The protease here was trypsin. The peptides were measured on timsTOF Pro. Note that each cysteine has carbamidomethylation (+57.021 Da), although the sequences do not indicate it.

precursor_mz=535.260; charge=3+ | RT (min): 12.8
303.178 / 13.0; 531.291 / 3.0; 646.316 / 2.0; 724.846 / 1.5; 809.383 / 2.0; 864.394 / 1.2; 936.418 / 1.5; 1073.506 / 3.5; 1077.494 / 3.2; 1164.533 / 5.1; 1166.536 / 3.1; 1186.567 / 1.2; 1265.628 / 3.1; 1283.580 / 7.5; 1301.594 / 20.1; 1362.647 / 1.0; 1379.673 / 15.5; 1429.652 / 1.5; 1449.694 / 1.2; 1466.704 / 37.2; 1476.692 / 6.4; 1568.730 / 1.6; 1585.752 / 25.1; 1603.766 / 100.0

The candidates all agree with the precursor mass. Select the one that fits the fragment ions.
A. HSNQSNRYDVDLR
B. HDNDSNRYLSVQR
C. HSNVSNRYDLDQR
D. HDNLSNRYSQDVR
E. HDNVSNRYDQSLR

C

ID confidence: secure, 99%
Assignments: 303.178: y2, 531.291: y4, 646.316: y5, 809.383: y6, 1265.628: y10, 1379.673: y11, 1466.704: y12, 1186.567: b10, 1301.594: b11, 1429.652: b12, 1362.647: y11-NH3, 724.846: y12-H2O(2+), 1283.580: b11-H2O, 1603.766: prec